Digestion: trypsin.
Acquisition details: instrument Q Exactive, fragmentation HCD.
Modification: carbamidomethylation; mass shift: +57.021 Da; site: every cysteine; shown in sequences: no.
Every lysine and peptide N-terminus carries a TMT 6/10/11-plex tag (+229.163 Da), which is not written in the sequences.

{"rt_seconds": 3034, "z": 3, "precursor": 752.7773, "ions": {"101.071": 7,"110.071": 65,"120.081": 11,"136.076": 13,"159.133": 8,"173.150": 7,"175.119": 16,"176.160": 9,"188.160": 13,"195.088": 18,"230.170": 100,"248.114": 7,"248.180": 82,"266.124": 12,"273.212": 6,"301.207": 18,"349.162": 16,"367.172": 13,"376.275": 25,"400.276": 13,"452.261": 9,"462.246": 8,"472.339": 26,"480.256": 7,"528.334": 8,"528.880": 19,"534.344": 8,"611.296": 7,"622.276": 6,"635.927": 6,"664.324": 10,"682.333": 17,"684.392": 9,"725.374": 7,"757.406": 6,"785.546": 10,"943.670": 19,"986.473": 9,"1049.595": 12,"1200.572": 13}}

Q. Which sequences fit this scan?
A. AVQNDGGDVDIPLKK 99%

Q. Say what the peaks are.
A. 101.071: Imm-Q; 230.170: intact tag; 273.212: a1; 301.207: b1; 376.275: y1; 400.276: b2; 472.339: y4²⁺; 528.334: b3; 528.880: y5²⁺; 635.927: y7²⁺; 757.406: b5; 943.670: y4; 986.473: b8; 1200.572: b10